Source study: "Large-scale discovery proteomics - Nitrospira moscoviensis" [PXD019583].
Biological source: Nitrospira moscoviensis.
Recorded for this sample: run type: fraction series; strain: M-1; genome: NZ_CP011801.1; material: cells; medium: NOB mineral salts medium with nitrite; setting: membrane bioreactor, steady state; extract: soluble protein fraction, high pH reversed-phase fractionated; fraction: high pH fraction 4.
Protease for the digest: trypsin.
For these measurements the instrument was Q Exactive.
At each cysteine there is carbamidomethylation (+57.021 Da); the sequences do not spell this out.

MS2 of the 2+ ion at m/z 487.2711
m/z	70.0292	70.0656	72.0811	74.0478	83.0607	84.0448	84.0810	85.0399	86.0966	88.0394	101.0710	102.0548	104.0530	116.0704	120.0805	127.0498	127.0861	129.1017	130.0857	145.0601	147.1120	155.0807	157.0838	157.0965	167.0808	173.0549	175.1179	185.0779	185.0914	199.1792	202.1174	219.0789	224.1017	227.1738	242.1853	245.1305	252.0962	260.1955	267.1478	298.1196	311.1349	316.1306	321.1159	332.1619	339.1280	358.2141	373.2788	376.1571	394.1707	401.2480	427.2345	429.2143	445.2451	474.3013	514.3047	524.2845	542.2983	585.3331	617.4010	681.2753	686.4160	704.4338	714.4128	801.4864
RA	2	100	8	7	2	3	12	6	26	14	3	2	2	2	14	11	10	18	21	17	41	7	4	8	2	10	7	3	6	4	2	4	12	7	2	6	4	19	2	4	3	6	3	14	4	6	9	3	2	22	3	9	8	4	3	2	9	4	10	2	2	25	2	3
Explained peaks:
m/z 147.11: y1 +K
m/z 260.20: y2 +I
m/z 373.28: y3 +L
m/z 617.40: y5 +ML
m/z 704.43: y6 +S
m/z 801.49: y7 +P
m/z 401.25: y7^2
m/z 173.05: b2 +DG
m/z 129.10: y1-H2O
m/z 130.09: y1-NH3
m/z 242.19: y2-H2O
m/z 252.10: b3-H2O
m/z 339.13: b4-H2O
m/z 88.04: a1
m/z 145.06: a2
m/z 127.09: internal GP-CO
m/z 155.08: internal GP
m/z 157.10: internal PS-CO
m/z 167.08: internal PS-H2O
m/z 185.09: internal PS
m/z 199.18: internal LL-CO
m/z 219.08: internal SM
m/z 227.17: internal LL
m/z 245.13: internal ML
m/z 298.12: internal PSM-H2O
m/z 316.13: internal PSM
m/z 332.16: internal SML
m/z 358.21: internal MLL
m/z 429.21: internal PSML
m/z 445.25: internal SMLL
m/z 542.30: internal PSMLL
m/z 70.07: imm P
m/z 84.08: imm K-NH3
m/z 86.10: imm L/I
m/z 104.05: imm M
Best hit: DGPSMLLIK (0.99)
Elemental formula: C43H76N10O13S
Theoretical neutral mass: 972.5314 Da
Precursor mass error: -3.9 ppm
Cleavages seen: 6 of 8
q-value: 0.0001
Protein's organism: Nitrospira moscoviensis
Measured neutral mass: 972.528 Da